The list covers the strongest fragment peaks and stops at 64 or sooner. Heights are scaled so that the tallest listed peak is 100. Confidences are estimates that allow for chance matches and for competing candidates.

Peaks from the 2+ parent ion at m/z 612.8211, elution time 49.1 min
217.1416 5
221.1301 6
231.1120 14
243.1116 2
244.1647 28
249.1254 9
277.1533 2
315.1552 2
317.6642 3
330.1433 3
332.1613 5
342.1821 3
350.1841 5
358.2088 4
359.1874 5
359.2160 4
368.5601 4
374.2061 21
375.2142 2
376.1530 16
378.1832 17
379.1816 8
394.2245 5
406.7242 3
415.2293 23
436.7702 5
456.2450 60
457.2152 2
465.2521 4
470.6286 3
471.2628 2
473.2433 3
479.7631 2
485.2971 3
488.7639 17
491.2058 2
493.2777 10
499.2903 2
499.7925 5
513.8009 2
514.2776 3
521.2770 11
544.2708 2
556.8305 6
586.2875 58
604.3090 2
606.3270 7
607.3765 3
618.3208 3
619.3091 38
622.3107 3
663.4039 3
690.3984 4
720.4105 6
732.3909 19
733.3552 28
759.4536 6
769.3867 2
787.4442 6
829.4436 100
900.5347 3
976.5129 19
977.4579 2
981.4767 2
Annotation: y2+ at 244.1647; y3+ at 359.1874; y4+ at 456.2450; y5+ at 619.3091; y6+ at 732.3909; y7+ at 829.4436; y7++ at 415.2293; y8+ at 976.5129; y8++ at 488.7639; b2+ at 249.1254; b5+ at 606.3270; b6+ at 769.3867; b8+ at 981.4767; y8-H2O++ at 479.7631; b2-H2O+ at 231.1120; b3-H2O+ at 378.1832; a2+ at 221.1301; prec-NH3++ at 604.3090; internal LY at 277.1533; internal PLY at 374.2061; internal YPD at 376.1530; internal PLYP at 471.2628; internal FPLY at 521.2770; internal PLYPD at 586.2875
Leading candidate: FTFPLYPDPK, 99%
Error: +4.1 ppm; Backbone bonds with an ion: 7 of 9

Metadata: Source organism: Phocaeicola dorei CL02T00C15. Conditions of this sample: strain: CL02T00C15; medium: SAB+ broth. Proteolytic enzyme: trypsin. Instrument used: timsTOF Pro.